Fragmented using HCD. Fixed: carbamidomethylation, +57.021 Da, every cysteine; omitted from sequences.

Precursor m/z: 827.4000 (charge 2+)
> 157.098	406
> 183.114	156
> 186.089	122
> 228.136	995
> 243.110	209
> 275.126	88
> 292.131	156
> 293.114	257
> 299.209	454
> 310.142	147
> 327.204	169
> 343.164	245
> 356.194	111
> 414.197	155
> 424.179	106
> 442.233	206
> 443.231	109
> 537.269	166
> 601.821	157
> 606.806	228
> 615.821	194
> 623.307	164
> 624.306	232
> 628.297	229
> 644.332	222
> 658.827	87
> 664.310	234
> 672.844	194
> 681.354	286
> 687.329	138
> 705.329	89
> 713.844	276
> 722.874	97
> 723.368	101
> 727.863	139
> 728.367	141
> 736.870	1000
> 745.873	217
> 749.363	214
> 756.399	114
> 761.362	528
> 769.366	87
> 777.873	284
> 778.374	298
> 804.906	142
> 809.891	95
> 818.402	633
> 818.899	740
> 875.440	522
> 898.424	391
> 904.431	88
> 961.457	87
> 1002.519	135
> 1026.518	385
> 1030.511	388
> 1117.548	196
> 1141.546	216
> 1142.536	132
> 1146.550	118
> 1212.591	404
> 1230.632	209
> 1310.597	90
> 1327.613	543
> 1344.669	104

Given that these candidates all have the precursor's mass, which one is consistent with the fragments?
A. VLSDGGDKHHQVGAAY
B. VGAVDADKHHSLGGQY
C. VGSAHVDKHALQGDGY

Select B (VGAVDADKHHSLGGQY).

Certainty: 90%
Ion assignments:
  736.870 b15++
  228.136 b3
  818.899 parent-NH3++
  818.402 parent-H2O++
  1327.613 y12
  761.362 y7
  875.440 b9-H2O
  299.209 a4
  157.098 b2
  1212.591 y11
  898.424 y8
  1030.511 b10
  1026.518 y9
  778.374 y15++ isotope
  777.873 y15++
  713.844 y13++
  293.114 y2-NH3
  343.164 internal GAVD
  664.310 y12++
  624.306 y6
  628.297 b7
  644.332 b13++
  1141.546 y10
  749.363 y14++
  243.110 internal GGQ
  1230.632 b12
  442.233 b5
  1117.548 b11
  615.821 b12++
  672.844 b14++
  327.204 b4
  537.269 y5
  292.131 y2-H2O
  310.142 y2
  728.367 b15-H2O++ isotope
  727.863 b15-H2O++
  1002.519 a10
  186.089 internal GQ
  756.399 b8
  356.194 internal LGGQ
  1344.669 b14
  1310.597 y12-NH3
  705.329 y13-NH3++
  275.126 internal HH
  769.366 y15-NH3++